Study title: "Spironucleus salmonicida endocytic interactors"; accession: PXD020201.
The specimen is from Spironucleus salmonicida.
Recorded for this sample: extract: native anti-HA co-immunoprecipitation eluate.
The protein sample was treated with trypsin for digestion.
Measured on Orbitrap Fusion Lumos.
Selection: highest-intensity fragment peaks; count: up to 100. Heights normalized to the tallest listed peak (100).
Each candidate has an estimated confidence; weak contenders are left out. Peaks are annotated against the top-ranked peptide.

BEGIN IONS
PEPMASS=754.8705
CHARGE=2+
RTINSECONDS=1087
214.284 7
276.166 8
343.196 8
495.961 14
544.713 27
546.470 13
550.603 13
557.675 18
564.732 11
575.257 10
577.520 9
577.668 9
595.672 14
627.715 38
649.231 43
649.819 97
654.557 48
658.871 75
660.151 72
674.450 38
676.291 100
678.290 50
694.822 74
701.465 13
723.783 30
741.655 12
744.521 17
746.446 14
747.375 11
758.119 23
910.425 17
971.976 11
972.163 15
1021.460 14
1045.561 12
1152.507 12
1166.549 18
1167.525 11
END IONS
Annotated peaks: [(276.166, "y2"), (910.425, "y7"), (1166.549, "y9"), (343.196, "b4"), (1021.460, "y8-NH3"), (575.257, "y9-NH3++")]
Peptide matches:
1. ATGIQQFDDKETR (90%)
Elemental formula: C63H101N19O24 | Theoretical neutral mass: 1507.7267 Da | Error: -0.2 ppm | Intensity explained: 7% | Bond coverage: 3 of 12 | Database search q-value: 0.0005 | Source protein: Kinesin-like protein (SS50377_15145, V6LWD6) | Position in protein: 799-811 | Species: Spironucleus salmonicida | Residues whose order the peaks leave open: A1-I4, F7-E11, T12-R13